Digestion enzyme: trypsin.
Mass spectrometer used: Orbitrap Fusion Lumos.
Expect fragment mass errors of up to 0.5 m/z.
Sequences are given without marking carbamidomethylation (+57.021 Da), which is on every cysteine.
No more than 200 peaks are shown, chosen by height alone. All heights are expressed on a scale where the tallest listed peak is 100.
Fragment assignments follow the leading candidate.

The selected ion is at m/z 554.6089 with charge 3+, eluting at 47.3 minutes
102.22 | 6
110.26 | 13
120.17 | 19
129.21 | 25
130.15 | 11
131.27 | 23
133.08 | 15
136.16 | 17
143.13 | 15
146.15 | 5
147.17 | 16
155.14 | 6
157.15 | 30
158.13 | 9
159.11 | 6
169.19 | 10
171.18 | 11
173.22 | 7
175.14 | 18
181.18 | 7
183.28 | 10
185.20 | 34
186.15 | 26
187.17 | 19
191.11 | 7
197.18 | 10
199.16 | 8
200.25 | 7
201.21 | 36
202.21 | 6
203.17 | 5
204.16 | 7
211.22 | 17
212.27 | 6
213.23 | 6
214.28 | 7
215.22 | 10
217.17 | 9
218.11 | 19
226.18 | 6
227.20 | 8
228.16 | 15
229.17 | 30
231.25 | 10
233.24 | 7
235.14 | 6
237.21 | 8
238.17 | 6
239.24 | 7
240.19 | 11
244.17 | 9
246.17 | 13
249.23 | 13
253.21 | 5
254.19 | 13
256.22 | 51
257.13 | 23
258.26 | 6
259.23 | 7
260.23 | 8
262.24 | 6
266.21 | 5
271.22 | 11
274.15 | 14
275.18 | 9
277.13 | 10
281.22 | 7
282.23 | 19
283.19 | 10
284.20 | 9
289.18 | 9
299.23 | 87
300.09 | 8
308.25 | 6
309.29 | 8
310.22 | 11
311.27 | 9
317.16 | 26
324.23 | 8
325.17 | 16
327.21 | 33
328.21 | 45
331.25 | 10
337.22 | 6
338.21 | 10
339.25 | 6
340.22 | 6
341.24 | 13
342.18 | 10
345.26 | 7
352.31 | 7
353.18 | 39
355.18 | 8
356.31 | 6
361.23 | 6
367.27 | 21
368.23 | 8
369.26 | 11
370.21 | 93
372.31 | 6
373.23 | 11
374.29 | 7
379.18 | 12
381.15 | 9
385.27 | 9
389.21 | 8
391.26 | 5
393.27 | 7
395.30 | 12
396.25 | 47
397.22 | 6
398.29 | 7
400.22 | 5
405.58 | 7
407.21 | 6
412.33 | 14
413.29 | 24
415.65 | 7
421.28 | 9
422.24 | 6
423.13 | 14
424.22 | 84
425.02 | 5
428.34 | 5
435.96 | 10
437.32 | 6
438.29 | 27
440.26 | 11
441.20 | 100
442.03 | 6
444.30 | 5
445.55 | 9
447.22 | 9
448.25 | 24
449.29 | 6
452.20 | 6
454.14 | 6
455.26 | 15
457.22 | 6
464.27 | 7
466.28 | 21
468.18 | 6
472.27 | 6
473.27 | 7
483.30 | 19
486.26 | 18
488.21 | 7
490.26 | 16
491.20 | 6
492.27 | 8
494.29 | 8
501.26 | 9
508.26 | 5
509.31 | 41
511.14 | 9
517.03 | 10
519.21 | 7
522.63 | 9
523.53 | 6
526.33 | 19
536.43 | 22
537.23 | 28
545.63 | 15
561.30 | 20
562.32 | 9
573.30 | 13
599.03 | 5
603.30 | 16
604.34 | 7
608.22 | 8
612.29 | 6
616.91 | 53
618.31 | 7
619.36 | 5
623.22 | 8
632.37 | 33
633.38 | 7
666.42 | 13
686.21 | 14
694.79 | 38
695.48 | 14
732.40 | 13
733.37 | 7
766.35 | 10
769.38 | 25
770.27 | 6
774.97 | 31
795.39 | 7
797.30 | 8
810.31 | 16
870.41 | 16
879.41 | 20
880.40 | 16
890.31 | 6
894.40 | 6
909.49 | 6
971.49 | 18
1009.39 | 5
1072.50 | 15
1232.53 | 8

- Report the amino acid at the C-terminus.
  R = arginine.

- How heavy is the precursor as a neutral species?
  The expression (m/z − 1.00728) × 3 evaluates to 1660.805 Da.

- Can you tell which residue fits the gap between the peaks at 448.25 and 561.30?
  Measured gap 113.05 versus residue mass 113.08: a match to leucine or isoleucine (L/I).

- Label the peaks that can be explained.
  y1 175.14 | y3 361.23 | y4 448.25 | y5 561.30 | y6 632.37 | y7 769.38 | y7²⁺ 385.27 | y8 870.41 | y8²⁺ 435.96 | y9 971.49 | y9²⁺ 486.26 | y10 1072.50 | y11 1232.53 | y11²⁺ 616.91 | y12²⁺ 666.42 | y14²⁺ 774.97 | b3 331.25 | b8²⁺ 447.22 | y2-H2O 256.22 | a2 246.17 | y2 or b2 274.15 | b13²⁺ or y13²⁺ 694.79 | Imm-H 110.26 | y4 M+1 449.29 | y5 M+1 562.32 | y6 M+1 633.38 | y7 M+1 770.27

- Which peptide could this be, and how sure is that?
  1) ICGVCTTTHAISSVR | 99%

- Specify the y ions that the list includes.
  y1, y3, y4, y5, y6, y7, y8, y9, y10, y11, y12 and y14.

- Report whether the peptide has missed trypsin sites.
  Missed cleavages: none.

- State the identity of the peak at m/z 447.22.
  The signal at m/z 447.22 is annotated b8²⁺: the first 8 residues (ICGVCTTT), charge 2+.

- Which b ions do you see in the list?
  b3 and b8.